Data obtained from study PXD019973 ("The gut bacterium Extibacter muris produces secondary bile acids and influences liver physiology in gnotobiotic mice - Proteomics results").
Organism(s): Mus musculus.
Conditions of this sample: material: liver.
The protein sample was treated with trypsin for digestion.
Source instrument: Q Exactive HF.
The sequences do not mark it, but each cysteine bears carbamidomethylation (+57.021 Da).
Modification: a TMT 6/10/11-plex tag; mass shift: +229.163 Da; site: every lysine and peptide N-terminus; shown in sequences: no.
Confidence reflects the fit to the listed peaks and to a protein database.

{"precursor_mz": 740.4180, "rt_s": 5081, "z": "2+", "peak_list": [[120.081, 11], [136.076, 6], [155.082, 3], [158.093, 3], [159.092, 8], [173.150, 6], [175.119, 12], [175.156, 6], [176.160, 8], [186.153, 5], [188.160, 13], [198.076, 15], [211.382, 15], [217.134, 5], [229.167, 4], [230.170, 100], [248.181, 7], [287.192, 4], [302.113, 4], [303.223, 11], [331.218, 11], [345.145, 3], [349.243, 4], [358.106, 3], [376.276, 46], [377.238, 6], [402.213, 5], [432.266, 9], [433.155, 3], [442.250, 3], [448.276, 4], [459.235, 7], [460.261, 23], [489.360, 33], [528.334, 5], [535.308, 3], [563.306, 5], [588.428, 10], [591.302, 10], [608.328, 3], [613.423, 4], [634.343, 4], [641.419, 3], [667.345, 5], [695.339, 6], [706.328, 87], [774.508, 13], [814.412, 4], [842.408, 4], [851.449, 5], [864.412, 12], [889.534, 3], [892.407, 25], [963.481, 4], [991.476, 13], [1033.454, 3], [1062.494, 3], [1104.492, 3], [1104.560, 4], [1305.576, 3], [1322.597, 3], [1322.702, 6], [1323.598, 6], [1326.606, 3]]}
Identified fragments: y1 376.276; y2 489.360; y3 588.428; y4 774.508; y5 889.534; b1 331.218; b2 460.261; b3 591.302; b4 706.328; b5 892.407; b6 991.476; b7 1104.560; b2-18 442.250; a1 303.223; a2 432.266; a3 563.306; a5 864.412; a6 963.481; int. DW 302.113; int. MDW 433.155; W immonium 159.092; cleaved tag 230.170
ID: TEMDWVLK (firm, 99%)
PTMs: only the fixed ones | Chemical formula: C62[13C]8H112N12[15N]2O18S | Precursor mass error: +0.4 ppm | Explained intensity: 65% | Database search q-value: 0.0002 | Species: Mus musculus | Observed mass: 1478.821 Da | Order not fixed by the main ion series: none
Another precursor seems to contribute: FASCFYGPFR [z=2] - y1 175.119; b2 448.276; b3 535.308; b4 695.339; b5 842.408; y8 1033.454; b7 1062.494; y9 1104.492